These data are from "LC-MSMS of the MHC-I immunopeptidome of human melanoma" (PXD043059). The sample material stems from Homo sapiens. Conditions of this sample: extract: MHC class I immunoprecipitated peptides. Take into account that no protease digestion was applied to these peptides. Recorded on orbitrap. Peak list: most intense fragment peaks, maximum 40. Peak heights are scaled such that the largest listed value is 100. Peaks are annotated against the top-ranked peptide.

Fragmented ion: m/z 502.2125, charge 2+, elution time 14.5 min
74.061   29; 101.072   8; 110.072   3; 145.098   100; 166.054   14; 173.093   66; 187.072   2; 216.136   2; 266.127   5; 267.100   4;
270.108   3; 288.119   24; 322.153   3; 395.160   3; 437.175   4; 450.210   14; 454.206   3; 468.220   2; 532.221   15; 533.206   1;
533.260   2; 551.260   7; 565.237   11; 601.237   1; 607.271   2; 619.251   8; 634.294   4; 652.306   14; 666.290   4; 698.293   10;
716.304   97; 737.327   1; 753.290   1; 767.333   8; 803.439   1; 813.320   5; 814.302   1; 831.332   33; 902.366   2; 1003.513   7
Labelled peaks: 166.054 -> y1+, 267.100 -> y2+, 395.160 -> y3+, 532.221 -> y4+, 619.251 -> y5+, 716.304 -> y6+, 831.332 -> y7+, 902.366 -> y8+, 173.093 -> b2+, 288.119 -> b3+, 737.327 -> b7+, 468.220 -> y4-CH4SO+, 601.237 -> y5-H2O+, 652.306 -> y6-CH4SO+, 698.293 -> y6-H2O+, 767.333 -> y7-CH4SO+, 813.320 -> y7-H2O+, 814.302 -> y7-NH3+, 270.108 -> b3-H2O+, 74.061 -> a1+, 145.098 -> a2+, 187.072 -> AD internal, 266.127 -> HQ internal, 322.153 -> PSH internal, 437.175 -> DPSH internal, 450.210 -> PSHQ internal, 454.206 -> SHQT internal, 551.260 -> PSHQT internal, 101.072 -> imm(Q), 110.072 -> imm(H)
Peptide: TADPSHQTM[+15.9949] [99%]
Calculated mass: 1002.4077 Da
Precursor error: +2.8 ppm
Cleavages seen: 8 of 8
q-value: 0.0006
Species: Homo sapiens
Precursor neutral mass: 1002.410 Da